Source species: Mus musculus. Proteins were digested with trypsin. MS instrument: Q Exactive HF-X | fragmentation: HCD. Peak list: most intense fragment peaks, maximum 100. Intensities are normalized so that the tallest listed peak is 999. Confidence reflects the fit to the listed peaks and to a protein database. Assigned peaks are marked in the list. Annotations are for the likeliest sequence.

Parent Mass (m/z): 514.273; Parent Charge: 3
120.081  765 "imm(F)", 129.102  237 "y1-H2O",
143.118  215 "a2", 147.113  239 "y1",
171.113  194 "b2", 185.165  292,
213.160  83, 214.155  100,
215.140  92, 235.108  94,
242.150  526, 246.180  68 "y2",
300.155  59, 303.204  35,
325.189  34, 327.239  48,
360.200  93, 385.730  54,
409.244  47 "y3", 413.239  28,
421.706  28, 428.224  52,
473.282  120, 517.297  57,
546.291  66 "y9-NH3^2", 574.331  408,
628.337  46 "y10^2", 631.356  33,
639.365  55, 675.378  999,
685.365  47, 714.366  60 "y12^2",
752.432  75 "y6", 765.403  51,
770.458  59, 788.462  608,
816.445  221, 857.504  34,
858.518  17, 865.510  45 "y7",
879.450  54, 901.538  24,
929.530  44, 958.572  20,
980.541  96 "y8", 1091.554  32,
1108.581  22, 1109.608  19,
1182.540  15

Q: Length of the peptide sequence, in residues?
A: Peptide length = 13 residues.

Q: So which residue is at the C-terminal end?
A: Lysine, K.

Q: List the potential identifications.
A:
#1 LGDFQDLNTKYVK (99%)

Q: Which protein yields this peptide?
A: Transcription factor CP2-like protein 1 (Tfcp2l1, Q3UNW5), residues 85 to 97.

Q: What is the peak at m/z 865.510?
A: The annotation at m/z 865.510 is y7, which stands for the last 7 residues (LNTKYVK), charge 1+.